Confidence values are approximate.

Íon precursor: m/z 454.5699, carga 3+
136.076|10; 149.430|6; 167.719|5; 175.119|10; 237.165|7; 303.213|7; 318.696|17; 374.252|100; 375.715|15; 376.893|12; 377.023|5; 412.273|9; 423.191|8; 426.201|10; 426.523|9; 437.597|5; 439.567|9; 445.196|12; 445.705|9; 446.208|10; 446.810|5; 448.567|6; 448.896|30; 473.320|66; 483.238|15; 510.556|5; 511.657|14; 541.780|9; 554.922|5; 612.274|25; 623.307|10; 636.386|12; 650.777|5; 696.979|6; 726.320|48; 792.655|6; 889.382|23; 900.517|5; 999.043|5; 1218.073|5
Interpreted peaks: 175.119 y1 | 303.213 y2 | 374.252 y3 | 473.320 y4 | 237.165 y4^2 | 636.386 y5 | 318.696 y5^2 | 375.715 y6^2 | 483.238 b3 | 612.274 b4 | 726.320 b5 | 889.382 b6 | 445.196 b6^2 | 448.567 precursor-H2O^3 | 448.896 precursor-NH3^3 | 136.076 immonium Y
Potential peptides:
* RYYENYVAKR (0.99)
Modified residues: none | Elemental formula: C62H92N18O17 | Calculated monoisotopic mass: 1360.6888 Da | Explained intensity: 69% | Cleavages seen: 7 of 9 | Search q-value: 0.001 | Precursor neutral mass: 1360.688 Da | Residues the ladder does not order: R1-Y3

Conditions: The material is from Homo sapiens. Recorded for this sample: material: peripheral blood mononuclear cells; clinical group: acute myeloid leukemia; extract: HLA-bound peptides (immunoprecipitation). Protease digestion: not performed. These are CID spectra.